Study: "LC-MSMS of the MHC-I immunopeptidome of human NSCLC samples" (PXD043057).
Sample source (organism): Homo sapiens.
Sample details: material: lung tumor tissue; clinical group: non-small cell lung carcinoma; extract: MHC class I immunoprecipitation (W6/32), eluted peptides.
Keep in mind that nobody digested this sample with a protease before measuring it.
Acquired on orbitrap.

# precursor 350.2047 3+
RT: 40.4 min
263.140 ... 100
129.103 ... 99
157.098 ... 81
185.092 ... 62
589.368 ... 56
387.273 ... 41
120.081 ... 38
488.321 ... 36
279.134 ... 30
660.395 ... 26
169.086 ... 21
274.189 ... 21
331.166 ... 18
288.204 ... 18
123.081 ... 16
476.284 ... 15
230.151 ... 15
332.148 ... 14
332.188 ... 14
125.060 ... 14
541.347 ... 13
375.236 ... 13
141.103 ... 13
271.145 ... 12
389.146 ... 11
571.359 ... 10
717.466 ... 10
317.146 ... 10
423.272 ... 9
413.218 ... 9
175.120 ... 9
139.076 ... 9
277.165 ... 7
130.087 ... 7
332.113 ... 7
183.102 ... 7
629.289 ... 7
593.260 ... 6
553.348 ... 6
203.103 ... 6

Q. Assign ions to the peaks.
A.
* 203.103 = a2
* 288.204 = y2
* 332.148 = b3
* 387.273 = y3
* 488.321 = y4
* 571.359 = y5-H2O
* 589.368 = y5
* 717.466 = y6

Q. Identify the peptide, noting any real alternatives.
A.
- ETTKTTVRI (prob. 99%)